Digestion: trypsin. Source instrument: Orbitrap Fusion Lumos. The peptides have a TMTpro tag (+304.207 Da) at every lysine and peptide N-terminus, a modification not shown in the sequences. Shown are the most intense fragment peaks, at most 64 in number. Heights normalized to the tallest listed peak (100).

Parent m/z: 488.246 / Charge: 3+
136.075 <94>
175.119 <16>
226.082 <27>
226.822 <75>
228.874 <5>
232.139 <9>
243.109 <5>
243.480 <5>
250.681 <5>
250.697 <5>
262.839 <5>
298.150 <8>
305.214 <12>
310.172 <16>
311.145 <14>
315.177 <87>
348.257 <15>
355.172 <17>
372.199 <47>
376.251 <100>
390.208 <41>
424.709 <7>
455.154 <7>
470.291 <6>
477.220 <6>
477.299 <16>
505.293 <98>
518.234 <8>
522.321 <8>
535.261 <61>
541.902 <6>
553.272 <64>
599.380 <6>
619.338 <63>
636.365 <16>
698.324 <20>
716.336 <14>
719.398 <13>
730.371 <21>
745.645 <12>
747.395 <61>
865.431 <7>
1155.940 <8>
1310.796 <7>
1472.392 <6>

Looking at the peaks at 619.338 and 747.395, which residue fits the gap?
Observed difference: 128.057. Matching residue: glutamine (Q). Residue mass: 128.059.

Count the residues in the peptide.
Peptide length = 10 residues.

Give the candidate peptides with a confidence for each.
  AENQYYGTGR, probability 99%

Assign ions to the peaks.
136.075 (Y immonium); 175.119 (y1); 232.139 (y2); 243.109 (int. NQ); 305.214 (intact tag); 315.177 (y3-H2O); 348.257 (a1); 372.199 (y4-H2O); 376.251 (b1); 390.208 (y4); 477.299 (a2); 505.293 (b2); 535.261 (y5-H2O); 553.272 (y5); 619.338 (b3); 698.324 (y6-H2O); 716.336 (y6); 719.398 (a4); 730.371 (b4-NH3); 747.395 (b4)

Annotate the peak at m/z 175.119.
The peak at m/z 175.119 belongs to y1, i.e. the last residue (R), charge 1+.

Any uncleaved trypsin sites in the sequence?
No site was missed.

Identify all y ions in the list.
y1, y2, y4, y5 and y6.